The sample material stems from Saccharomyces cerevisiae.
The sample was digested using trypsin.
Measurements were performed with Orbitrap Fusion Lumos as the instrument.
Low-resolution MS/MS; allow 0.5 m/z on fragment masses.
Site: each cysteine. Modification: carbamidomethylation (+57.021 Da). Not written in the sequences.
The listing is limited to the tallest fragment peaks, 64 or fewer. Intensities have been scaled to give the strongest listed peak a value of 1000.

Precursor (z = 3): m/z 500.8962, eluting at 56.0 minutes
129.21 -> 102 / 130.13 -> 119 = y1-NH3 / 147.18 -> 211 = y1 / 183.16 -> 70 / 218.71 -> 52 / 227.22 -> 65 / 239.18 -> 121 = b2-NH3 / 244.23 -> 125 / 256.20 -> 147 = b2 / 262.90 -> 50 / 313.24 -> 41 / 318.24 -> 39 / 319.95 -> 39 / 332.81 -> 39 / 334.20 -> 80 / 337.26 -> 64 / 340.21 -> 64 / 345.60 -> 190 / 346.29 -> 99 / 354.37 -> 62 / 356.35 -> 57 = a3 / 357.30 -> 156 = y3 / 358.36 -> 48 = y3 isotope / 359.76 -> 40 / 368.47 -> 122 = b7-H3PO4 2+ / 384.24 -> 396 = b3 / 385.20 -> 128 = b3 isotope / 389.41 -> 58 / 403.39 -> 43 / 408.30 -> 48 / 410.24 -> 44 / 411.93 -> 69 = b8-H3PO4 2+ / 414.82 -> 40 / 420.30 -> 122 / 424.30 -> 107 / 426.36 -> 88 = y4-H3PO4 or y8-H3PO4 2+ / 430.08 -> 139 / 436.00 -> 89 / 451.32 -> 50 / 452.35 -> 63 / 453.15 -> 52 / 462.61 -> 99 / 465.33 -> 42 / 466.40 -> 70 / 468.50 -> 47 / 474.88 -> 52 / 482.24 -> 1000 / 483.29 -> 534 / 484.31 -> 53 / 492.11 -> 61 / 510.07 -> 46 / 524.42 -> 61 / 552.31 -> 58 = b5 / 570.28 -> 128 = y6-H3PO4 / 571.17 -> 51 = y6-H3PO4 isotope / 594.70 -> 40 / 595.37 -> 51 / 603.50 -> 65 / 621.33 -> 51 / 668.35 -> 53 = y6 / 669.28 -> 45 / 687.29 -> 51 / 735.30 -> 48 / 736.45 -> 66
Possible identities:
1. VRQPAS[Phospho]NSGS[Phospho]PIK - high
Modifications: phosphorylation on S6 and phosphorylation on S10
Chemical formula: C56H99N19O25P2
Monoisotopic mass: 1499.6535 Da
Precursor mass error: +8.8 ppm
Bonds covered: 6 of 12
Source protein: DNA replication licensing factor MCM3 (MCM3, P24279)
Location: 772-784
Organism: Saccharomyces cerevisiae
Residues the ladder does not order: V1-R2, P4-A5, S6-N7, S8-S10, P11-I12